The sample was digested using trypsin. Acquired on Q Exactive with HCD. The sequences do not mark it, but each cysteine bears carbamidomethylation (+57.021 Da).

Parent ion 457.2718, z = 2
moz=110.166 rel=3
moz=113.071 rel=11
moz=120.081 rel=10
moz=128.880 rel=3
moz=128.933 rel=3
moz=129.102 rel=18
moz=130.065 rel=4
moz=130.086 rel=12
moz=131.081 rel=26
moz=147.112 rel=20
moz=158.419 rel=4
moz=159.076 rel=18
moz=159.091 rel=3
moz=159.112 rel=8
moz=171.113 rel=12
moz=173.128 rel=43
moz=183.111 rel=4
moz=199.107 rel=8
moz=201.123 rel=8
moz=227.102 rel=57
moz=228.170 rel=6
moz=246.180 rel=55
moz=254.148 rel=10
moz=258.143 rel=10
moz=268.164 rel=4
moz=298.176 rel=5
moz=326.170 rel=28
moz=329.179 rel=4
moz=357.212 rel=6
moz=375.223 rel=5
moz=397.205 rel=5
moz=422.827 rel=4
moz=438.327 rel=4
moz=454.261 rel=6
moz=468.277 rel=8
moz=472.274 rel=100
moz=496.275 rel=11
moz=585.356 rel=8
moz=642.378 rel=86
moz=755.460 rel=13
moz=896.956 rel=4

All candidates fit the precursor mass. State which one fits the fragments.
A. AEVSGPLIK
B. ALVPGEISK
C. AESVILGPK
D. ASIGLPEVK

Best fit: D
b and y ions matched: 1 for A, 1 for B, 1 for C and 9 for D.

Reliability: firm, 99%
Interpreted peaks: [(129.102, "y1-H2O"), (130.086, "y1-NH3"), (131.081, "a2"), (147.112, "y1"), (159.076, "b2"), (171.113, "int. IG"), (173.128, "int. SI-CO"), (183.111, "int. SI-H2O"), (199.107, "int. PE-CO"), (201.123, "int. SI"), (227.102, "int. PE"), (228.170, "y2-H2O"), (246.180, "y2"), (254.148, "b3-H2O"), (258.143, "int. SIG"), (268.164, "int. GLP"), (326.170, "int. PEV"), (329.179, "b4"), (357.212, "y3-H2O"), (375.223, "y3"), (397.205, "int. GLPE"), (454.261, "y4-H2O"), (472.274, "y4"), (585.356, "y5"), (642.378, "y6"), (755.460, "y7")]